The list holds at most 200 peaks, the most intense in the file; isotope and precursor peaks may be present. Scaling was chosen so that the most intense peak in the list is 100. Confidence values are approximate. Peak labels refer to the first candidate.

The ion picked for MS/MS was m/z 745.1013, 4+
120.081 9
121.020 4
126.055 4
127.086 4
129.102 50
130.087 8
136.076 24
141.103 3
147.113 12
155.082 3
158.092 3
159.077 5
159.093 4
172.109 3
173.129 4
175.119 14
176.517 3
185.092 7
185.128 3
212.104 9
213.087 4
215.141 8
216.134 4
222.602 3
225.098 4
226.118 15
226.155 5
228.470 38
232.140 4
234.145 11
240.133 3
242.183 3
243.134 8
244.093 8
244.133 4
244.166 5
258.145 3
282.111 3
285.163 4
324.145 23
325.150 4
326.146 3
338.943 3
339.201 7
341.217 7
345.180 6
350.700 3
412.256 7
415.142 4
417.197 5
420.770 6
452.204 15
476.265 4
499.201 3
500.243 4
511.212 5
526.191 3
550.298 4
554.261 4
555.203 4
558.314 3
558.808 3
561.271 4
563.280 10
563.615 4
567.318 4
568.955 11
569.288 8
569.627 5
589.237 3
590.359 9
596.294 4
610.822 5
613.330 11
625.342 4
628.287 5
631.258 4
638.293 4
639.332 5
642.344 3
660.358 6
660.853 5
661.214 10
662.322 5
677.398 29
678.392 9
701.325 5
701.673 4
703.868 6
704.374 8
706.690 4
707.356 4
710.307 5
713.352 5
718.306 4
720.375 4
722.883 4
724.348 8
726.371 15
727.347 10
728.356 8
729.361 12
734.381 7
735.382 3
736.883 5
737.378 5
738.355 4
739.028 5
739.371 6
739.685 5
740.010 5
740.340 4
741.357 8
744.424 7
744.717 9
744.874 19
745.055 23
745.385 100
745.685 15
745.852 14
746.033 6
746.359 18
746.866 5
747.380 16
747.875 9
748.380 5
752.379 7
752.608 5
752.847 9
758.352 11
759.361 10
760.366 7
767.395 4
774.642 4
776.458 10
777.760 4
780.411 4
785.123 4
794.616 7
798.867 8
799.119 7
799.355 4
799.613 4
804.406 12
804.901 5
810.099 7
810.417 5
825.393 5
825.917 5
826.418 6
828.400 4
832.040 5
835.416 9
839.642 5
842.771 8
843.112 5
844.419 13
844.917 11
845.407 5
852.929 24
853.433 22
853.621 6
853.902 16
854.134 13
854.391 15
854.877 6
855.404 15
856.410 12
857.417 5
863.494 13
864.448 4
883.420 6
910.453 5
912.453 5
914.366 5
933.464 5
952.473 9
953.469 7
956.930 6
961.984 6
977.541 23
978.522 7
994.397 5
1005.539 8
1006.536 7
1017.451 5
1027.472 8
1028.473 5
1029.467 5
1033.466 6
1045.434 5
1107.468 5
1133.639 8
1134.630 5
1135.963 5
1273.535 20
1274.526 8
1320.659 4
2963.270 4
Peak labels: 175.119 y1 +R, 590.359 y5, 677.398 y6 +S, 339.201 y6(2+), 776.458 y7 +V, 863.494 y8 +S, 977.541 y9 +N, 1133.639 y11 +GV, 567.318 y11(2+), 660.358 y13(2+) +GE, 703.868 y14(2+) +S, 747.380 y15(2+) +S, 804.406 y16(2+) +N, 852.929 y17(2+) +P, 568.955 y17(3+), 910.453 y18(2+) +D, 1033.466 y20(2+) +DM, 242.183 b2 +IK, 613.330 b5 +DQQ, 912.453 b8 +PDS, 1027.472 b9 +D, 1273.535 b11 +MD, 158.092 y1-NH3, 558.314 y11-H2O(2+), 558.808 y11-NH3(2+), 844.419 y17-NH3(2+), 596.294 b5-NH3, 914.366 b17-NH3(2+), 244.093 internal GEG, 661.214 internal PDSDMD, 569.288 y17(3+) 13C, 569.627 y17(3+) 13C2, 704.374 y14(2+) 13C, 747.875 y15(2+) 13C, 748.380 y15(2+) 13C2, 804.901 y16(2+) 13C, 844.917 y17-NH3(2+) 13C, 853.433 y17(2+) 13C, 1028.473 b9 13C
Top hit: IKDQQPDSDMDPNSSGEGVNSVSSSIKR [secure]
PTMs: none
Formula: C119H197N37O50S
Calculated monoisotopic mass: 2976.3731 Da
Share of listed intensity explained: 24%
Bonds covered: 17 of 27
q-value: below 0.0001
Species: Homo sapiens
Precursor neutral mass: 2976.376 Da
Residues the ladder does not order: I1-K2, D3-Q5, P6-S8, G16-E17, G18-V19, S24-K27

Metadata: Species sampled: Homo sapiens. Experimental condition: strain: HEK-293T; material: nuclear extract; extract: mNeonGreen-Trap immunoprecipitation. Digested with trypsin. Fragmentation was carried out by HCD, with Orbitrap Exploris 480 as the instrument.